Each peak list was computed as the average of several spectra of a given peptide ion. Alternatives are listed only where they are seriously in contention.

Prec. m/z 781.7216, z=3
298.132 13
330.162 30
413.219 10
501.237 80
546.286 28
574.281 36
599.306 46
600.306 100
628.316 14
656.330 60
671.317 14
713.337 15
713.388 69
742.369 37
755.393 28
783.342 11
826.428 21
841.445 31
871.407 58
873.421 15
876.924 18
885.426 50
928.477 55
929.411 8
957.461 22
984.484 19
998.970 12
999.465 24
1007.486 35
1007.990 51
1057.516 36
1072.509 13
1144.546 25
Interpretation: SLEPFPAEISQSESQLVYYR 0.99
Formula: C106H159N25O35 | Bonds covered: 12 of 19
Annotated peaks:
298.132 → int PAE
330.162 → b3
413.219 → int PFPA
501.237 → y3
546.286 → a5
574.281 → b5
600.306 → y4
713.388 → y5
742.369 → b7
841.445 → y6
871.407 → b8
885.426 → y15(2+)
928.477 → y7
984.484 → b9
998.970 → y17-NH3(2+)
999.465 → y17-NH3(2+) isotope
1007.486 → y17(2+)
1007.990 → y17(2+) isotope
1057.516 → y8
1144.546 → y9

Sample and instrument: The sample was taken from Zea mays. Fragmentation was carried out by CID.